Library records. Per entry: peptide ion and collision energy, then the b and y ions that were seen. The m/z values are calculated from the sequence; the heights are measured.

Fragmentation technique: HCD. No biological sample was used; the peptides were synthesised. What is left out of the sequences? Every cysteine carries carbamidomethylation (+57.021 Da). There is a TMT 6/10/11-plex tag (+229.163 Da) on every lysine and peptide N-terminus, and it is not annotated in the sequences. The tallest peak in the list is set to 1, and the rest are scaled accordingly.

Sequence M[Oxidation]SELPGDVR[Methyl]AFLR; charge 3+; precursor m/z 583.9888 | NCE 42
175.119 [0.190] "y1"
288.203 [0.010] "y2"
338.716 [0.010] "y5²⁺"
377.206 [0.010] "b1"
388.250 [1.000] "y6²⁺"
435.271 [0.020] "y3"
464.238 [0.010] "b2"
506.309 [0.090] "y4"
522.801 [0.040] "y9²⁺"
579.343 [0.030] "y10²⁺"
593.280 [0.030] "b3"
643.864 [0.040] "y11²⁺"
687.380 [0.030] "y12²⁺"
706.364 [0.010] "b4"

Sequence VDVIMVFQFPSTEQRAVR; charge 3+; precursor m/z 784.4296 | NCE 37
175.119 [0.550] "y1"
274.187 [0.040] "y2"
315.196 [0.250] "y5²⁺"
329.239 [0.150] "b1"
345.224 [0.080] "y3"
430.241 [0.030] "y7²⁺"
444.266 [0.540] "b2"
501.326 [0.020] "y4"
522.283 [0.280] "y9²⁺"
543.334 [0.430] "b3"
595.817 [0.140] "y10²⁺"
629.384 [0.090] "y5"
656.418 [0.760] "b4"
659.847 [0.040] "y11²⁺"
733.381 [0.090] "y12²⁺"
782.915 [0.050] "y13²⁺"
787.459 [1.000] "b5"
848.435 [0.100] "y14²⁺"
859.474 [0.050] "y7"
886.527 [0.810] "b6"
904.977 [0.110] "y15²⁺"
946.506 [0.060] "y8"
954.512 [0.230] "y16²⁺"
1004.032 [0.070] "b15²⁺"
1012.025 [0.180] "y17²⁺"
1033.595 [0.300] "b7"
1039.551 [0.080] "b16²⁺"
1043.559 [0.410] "y9"
1089.085 [0.160] "b17²⁺"
1161.654 [0.170] "b8"
1190.628 [0.100] "y10"
1308.722 [0.050] "b9"
1318.686 [0.050] "y11"
1465.755 [0.040] "y12"

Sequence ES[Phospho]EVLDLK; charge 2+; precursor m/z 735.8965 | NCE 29
359.213 [0.260] "b1"
376.276 [0.330] "y1"
489.360 [1.000] "y2"
526.211 [0.170] "b2"
604.387 [0.240] "y3"
655.254 [0.090] "b3"
717.471 [0.270] "y4"
754.322 [0.210] "b4"
816.539 [0.170] "y5"
867.406 [0.090] "b5"
945.582 [0.230] "y6"
982.433 [0.370] "b6"
1095.517 [0.070] "b7"
1112.580 [0.040] "y7"

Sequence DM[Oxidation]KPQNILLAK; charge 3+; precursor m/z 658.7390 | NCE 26
345.197 [0.230] "b1"
376.276 [0.210] "y1"
425.249 [0.250] "b3²⁺"
447.313 [0.450] "y2"
492.233 [0.030] "b2"
537.805 [0.130] "b5²⁺"
560.397 [0.600] "y3"
594.826 [0.450] "b6²⁺"
651.368 [1.000] "b7²⁺"
673.481 [0.780] "y4"
707.910 [0.860] "b8²⁺"
741.992 [0.110] "y9²⁺"
764.452 [0.420] "b9²⁺"
786.565 [0.120] "y5"
799.971 [0.180] "b10²⁺"
815.510 [0.200] "y10²⁺"
849.490 [0.050] "b3"
900.608 [0.110] "y6"
1125.719 [0.120] "y8"

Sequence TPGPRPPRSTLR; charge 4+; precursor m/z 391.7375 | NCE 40
175.119 [0.510] "y1"
288.203 [0.120] "y2"
316.696 [0.010] "y5²⁺"
331.218 [1.000] "b1"
360.553 [0.020] "y9³⁺"
363.556 [0.030] "b8³⁺"
365.222 [0.090] "y6²⁺"
369.727 [0.200] "b5²⁺"
379.560 [0.010] "y10³⁺"
389.251 [0.090] "y3"
411.911 [0.160] "y11³⁺"
413.748 [0.390] "y7²⁺"
418.253 [0.060] "b6²⁺"
426.249 [0.030] "b10³⁺"
428.271 [0.020] "b2"
476.283 [0.210] "y4"
485.292 [0.350] "b3"
540.325 [0.020] "y9²⁺"
568.836 [0.020] "y10²⁺"
588.346 [0.020] "b9²⁺"
617.362 [0.050] "y11²⁺"
729.437 [0.020] "y6"
738.446 [0.010] "b5"
826.489 [0.030] "y7"

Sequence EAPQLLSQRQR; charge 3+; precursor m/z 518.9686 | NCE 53
175.119 [0.220] "y1"
303.178 [0.080] "y2"
359.213 [0.630] "b1"
430.250 [1.000] "b2"
527.303 [0.080] "b3"
563.328 [0.010] "y9²⁺"
655.361 [0.120] "b4"
674.369 [0.010] "y5"

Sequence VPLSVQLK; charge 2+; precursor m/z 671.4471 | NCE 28
329.239 [1.000] "b1"
376.276 [0.070] "y1"
489.360 [0.050] "y2"
507.331 [0.200] "y7²⁺"
539.375 [0.020] "b3"
617.418 [0.070] "y3"
626.407 [0.020] "b4"
716.487 [0.040] "y4"
725.476 [0.040] "b5"
803.519 [0.050] "y5"
853.534 [0.020] "b6"
916.603 [0.010] "y6"
966.619 [0.020] "b7"
1013.656 [0.610] "y7"

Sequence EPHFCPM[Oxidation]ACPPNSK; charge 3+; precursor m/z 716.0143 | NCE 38
297.166 [0.500] "b3²⁺"
337.705 [0.450] "y4²⁺"
359.213 [0.600] "b1"
370.700 [0.290] "b4²⁺"
376.276 [0.210] "y1"
386.232 [1.000] "y5²⁺"
450.715 [0.830] "b5²⁺"
456.266 [0.100] "b2"
463.308 [0.310] "y2"
466.247 [0.020] "y6²⁺"
499.242 [0.120] "b6²⁺"
572.759 [0.500] "b7²⁺"
577.351 [0.310] "y3"
593.324 [0.520] "b3"
608.278 [0.110] "b8²⁺"
623.810 [0.010] "y9²⁺"
674.403 [0.700] "y4"
688.293 [0.010] "b9²⁺"
740.393 [0.240] "b4"
771.456 [1.000] "y5"
900.424 [0.220] "b5"
931.487 [0.090] "y6"
1002.524 [0.050] "y7"

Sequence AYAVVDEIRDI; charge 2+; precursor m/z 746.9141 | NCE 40
132.102 [0.030] "y1"
247.129 [0.060] "y2"
301.207 [0.880] "b1"
403.230 [0.540] "y3"
464.271 [0.570] "b2"
516.314 [0.810] "y4"
535.308 [0.950] "b3"
623.853 [0.150] "b9²⁺"
634.376 [1.000] "b4"
645.357 [0.850] "y5"
681.367 [0.160] "b10²⁺"
733.445 [0.290] "b5"
760.384 [0.080] "y6"
848.472 [0.820] "b6"
859.452 [0.100] "y7"
958.520 [0.100] "y8"
977.514 [0.390] "b7"
1029.557 [0.130] "y9"
1090.598 [0.050] "b8"
1192.621 [0.130] "y10"

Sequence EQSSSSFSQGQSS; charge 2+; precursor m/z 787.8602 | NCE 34
106.050 [0.060] "y1"
193.082 [0.140] "y2"
321.140 [0.060] "y3"
359.213 [0.130] "b1"
378.162 [0.050] "y4"
487.271 [0.220] "b2"
506.221 [0.050] "y5"
574.303 [0.200] "b3"
593.253 [0.040] "y6"
661.335 [0.330] "b4"
748.367 [0.430] "b5"
835.399 [1.000] "b6"
982.468 [0.770] "b7"
1069.500 [0.540] "b8"
1197.558 [0.390] "b9"
1254.580 [0.210] "b10"
1382.639 [0.030] "b11"

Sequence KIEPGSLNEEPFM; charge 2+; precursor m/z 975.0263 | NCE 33
150.058 [0.040] "y1"
297.127 [0.590] "y2"
394.180 [1.000] "y3"
523.222 [0.040] "y4"
535.834 [0.250] "b6²⁺"
587.428 [0.240] "b1"
592.376 [0.220] "b7²⁺"
649.398 [0.490] "b8²⁺"
700.512 [0.140] "b2"
713.919 [0.730] "b9²⁺"
778.440 [0.940] "b10²⁺"
826.967 [0.150] "b11²⁺"
829.555 [0.500] "b3"
900.501 [0.050] "b12²⁺"
926.608 [0.010] "b4"
983.629 [0.040] "b5"
1070.661 [0.080] "b6"
1120.498 [0.030] "y10"
1183.745 [0.070] "b7"
1297.788 [0.070] "b8"
1426.831 [0.080] "b9"
1555.873 [0.130] "b10"

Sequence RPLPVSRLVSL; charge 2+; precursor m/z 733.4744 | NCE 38
132.102 [0.040] "y1"
219.134 [0.170] "y2"
318.202 [0.010] "y3"
386.271 [0.940] "b1"
396.768 [0.030] "b5²⁺"
431.286 [0.010] "y4"
440.284 [0.040] "b6²⁺"
483.324 [0.010] "b2"
518.335 [0.310] "b7²⁺"
574.877 [0.090] "b8²⁺"
587.388 [0.030] "y5"
596.408 [0.050] "b3"
624.411 [0.130] "b9²⁺"
667.927 [0.190] "b10²⁺"
674.420 [0.040] "y6"
773.488 [0.010] "y7"
792.529 [0.040] "b5"
870.541 [0.130] "y8"
879.561 [0.030] "b6"
983.625 [0.030] "y9"
1080.678 [1.000] "y10"

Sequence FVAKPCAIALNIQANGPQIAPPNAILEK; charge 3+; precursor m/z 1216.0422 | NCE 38
376.276 [0.330] "y1"
377.239 [0.150] "b1"
452.805 [0.100] "b4²⁺"
476.307 [0.100] "b2"
505.318 [0.220] "y2"
507.313 [0.040] "y7²⁺"
547.344 [0.100] "b3"
555.840 [0.410] "y8²⁺"
581.346 [0.070] "b6²⁺"
616.865 [0.210] "b7²⁺"
618.402 [0.360] "y3"
673.407 [0.420] "b8²⁺"
708.926 [0.630] "b9²⁺"
731.486 [0.130] "y4"
765.468 [0.390] "b10²⁺"
802.524 [0.090] "y5"
822.489 [0.950] "b11²⁺"
879.031 [0.300] "b12²⁺"
881.507 [0.030] "y15²⁺"
904.602 [0.390] "b4"
916.567 [0.080] "y6"
943.060 [0.220] "b13²⁺"
978.579 [0.100] "b14²⁺"
1013.619 [0.200] "y7"
1110.672 [1.000] "y8"
1112.637 [0.030] "b17²⁺"
1181.709 [0.260] "y9"
1232.723 [0.070] "b7"
1294.793 [0.040] "y10"
1345.807 [0.090] "b8"
1416.844 [0.070] "b9"
1519.905 [0.030] "y12"
1529.928 [0.040] "b10"
1576.926 [0.030] "y13"
1643.971 [0.040] "b11"
1757.055 [0.020] "b12"
1885.113 [0.020] "b13"

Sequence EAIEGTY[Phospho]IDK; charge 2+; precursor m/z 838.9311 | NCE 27
359.213 [0.190] "b1"
376.276 [0.620] "y1"
430.250 [0.180] "b2"
491.303 [0.060] "y2"
543.334 [0.230] "b3"
604.387 [0.030] "y3"
672.377 [0.250] "b4"
729.398 [0.030] "b5"
830.446 [1.000] "b6"
847.416 [0.030] "y4"
948.464 [0.020] "y5"
1005.486 [0.130] "y6"
1073.475 [0.010] "b7"
1134.528 [0.040] "y7"
1186.559 [0.010] "b8"
1247.612 [0.030] "y8"
1301.586 [0.120] "b9"
1318.649 [0.040] "y9"